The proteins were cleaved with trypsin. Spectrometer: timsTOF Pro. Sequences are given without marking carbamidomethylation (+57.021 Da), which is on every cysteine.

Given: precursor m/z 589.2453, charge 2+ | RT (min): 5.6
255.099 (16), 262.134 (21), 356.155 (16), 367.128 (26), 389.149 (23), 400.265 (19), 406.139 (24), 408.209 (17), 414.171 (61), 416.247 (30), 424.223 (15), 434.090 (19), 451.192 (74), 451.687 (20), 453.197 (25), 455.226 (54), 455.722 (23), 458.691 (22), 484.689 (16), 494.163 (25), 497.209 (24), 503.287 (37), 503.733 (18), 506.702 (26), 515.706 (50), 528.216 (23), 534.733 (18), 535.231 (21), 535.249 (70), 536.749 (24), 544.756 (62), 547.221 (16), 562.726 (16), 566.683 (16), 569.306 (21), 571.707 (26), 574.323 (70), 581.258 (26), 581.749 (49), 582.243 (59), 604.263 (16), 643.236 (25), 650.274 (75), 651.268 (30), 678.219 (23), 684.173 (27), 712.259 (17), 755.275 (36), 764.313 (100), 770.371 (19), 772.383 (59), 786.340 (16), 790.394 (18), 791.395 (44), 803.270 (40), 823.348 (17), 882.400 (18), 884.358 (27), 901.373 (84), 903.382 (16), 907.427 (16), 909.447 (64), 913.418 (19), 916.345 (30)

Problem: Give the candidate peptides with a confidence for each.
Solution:
#1 FEHNDCLDK 0.99

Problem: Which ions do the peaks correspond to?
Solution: 262.134 -> y2, 414.171 -> b3, 451.192 -> y7^2, 506.702 -> y8-H2O^2, 515.706 -> y8^2, 528.216 -> b4, 535.249 -> y4, 643.236 -> b5, 650.274 -> y5, 764.313 -> y6, 803.270 -> b6, 884.358 -> y7-NH3, 901.373 -> y7, 916.345 -> b7

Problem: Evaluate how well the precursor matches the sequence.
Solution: Error -9.3 ppm vs. calculated m/z 589.2508.

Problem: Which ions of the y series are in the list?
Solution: y2, y4, y5, y6, y7 and y8.

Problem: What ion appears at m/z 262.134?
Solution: The signal at m/z 262.134 is annotated y2: the last 2 residues (DK), charge 1+.

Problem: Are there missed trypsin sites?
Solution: Count: 0.